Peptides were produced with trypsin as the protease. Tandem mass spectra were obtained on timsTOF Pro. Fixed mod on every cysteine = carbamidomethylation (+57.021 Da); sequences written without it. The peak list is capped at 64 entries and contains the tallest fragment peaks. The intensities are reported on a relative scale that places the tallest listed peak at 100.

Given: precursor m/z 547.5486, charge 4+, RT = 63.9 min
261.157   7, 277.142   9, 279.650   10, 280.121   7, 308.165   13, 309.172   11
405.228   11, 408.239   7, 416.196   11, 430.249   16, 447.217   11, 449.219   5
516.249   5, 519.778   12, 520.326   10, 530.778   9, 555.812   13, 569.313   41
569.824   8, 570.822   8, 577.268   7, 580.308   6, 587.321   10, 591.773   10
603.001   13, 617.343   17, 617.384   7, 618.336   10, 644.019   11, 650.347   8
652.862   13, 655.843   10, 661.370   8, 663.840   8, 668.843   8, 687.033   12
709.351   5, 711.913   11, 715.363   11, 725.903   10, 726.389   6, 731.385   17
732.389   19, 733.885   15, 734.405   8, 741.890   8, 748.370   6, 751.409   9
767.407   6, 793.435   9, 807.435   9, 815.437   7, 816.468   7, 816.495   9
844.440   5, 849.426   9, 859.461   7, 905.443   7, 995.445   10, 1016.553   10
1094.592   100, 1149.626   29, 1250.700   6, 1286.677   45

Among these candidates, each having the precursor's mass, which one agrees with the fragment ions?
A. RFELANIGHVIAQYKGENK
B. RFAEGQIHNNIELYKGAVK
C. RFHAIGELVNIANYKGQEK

Pick A, RFELANIGHVIAQYKGENK. Match counts for b and y ions: 11 for A, 0 for B and 3 for C.

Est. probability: 99%
Matched peaks: 261.157 y2, 279.650 y5-NH3++, 309.172 b5++, 405.228 a3, 416.196 b3-NH3, 447.217 y4, 519.778 b9++, 569.313 b10++, 617.343 b5, 652.862 b12-NH3++, 661.370 b12++, 663.840 y12-NH3++, 731.385 b6, 849.426 y7-NH3, 1149.626 y10, 1250.700 b11, 1286.677 y11